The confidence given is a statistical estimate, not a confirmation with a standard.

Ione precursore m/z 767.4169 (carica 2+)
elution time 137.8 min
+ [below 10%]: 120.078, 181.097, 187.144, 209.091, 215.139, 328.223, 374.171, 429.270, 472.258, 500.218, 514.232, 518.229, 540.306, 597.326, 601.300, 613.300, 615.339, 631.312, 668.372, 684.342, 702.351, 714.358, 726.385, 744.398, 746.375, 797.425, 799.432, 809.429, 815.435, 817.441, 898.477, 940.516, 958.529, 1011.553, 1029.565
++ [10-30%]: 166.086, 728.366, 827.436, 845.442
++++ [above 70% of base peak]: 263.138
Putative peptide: TLLTEGMVLAIEPF, probability 99%
Molecular formula: C71H116N14O21S
Monoisotopic mass: 1532.8160 Da
Mass error: +2.1 ppm
Measured neutral mass: 1532.819 Da
Residues the ladder does not order: T1-L2, E5-G6, I11-E12
Explained peaks: 166.086 -> y1+; 263.138 -> y2+; 215.139 -> b2+; 328.223 -> b3+; 429.270 -> b4+; 615.339 -> b6+; 746.375 -> b7+; 845.442 -> b8+; 958.529 -> b9+; 1029.565 -> b10+; 374.171 -> y3-H2O+; 540.306 -> b5-H2O+; 597.326 -> b6-H2O+; 728.366 -> b7-H2O+; 827.436 -> b8-H2O+; 940.516 -> b9-H2O+; 1011.553 -> b10-H2O+; 187.144 -> a2+

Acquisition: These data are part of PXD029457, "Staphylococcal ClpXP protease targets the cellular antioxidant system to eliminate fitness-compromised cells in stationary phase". The sample derives from Staphylococcus aureus. The protease used was trypsin. What were the spectra measured on? Orbitrap Fusion Lumos.